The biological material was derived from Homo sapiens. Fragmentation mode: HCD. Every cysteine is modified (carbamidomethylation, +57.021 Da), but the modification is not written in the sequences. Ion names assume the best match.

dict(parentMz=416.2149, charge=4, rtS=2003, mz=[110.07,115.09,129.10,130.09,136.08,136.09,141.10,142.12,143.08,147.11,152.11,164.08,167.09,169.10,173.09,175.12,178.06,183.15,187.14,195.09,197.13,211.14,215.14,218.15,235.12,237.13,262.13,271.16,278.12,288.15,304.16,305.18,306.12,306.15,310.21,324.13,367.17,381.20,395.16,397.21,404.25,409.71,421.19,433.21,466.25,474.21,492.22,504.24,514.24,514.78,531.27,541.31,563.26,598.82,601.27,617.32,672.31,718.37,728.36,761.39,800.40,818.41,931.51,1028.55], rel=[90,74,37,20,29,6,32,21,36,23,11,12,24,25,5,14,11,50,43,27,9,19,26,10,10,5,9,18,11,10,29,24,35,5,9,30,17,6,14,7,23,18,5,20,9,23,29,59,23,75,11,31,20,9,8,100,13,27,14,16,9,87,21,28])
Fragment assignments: y1 +K 147.11; y2 +A 218.15; y3 +S 305.18; y4 +V 404.25; y5 +H 541.31; y5++ 271.16; y7 +GY 761.39; y7++ 381.20; y8 +G 818.41; y8++ 409.71; y9 +L 931.51; y9++ 466.25; y10 +P 1028.55; y10++ 514.78; y12++ +PA 598.82; b2 +AA 143.08; b6 563.26; y1-H2O 129.10; y1-NH3 130.09; y8-H2O 800.40; a2 115.09; internal PA-CO 141.10; internal GH-CO 167.09; internal PA 169.10; internal PL-CO 183.15; internal GH 195.09; internal PL 211.14; internal HP 235.12; internal HV 237.13; internal EGH-H2O 306.12; internal EGH 324.13; internal AEGH 395.16; internal EGHP 421.19; immonium H 110.07; immonium Y 136.08
First choice: AAEGHPAPLGGYHVSAK
Certainty: confident
Modifications: none
Monoisotopic mass: 1660.8322 Da
Precursor error: -1.0 ppm
Intensity explained: 63%
Backbone bonds with an ion: 12 of 16
Species: Homo sapiens
Observed mass: 1660.830 Da
Order not fixed by the main ion series: E3-H5, G11-Y12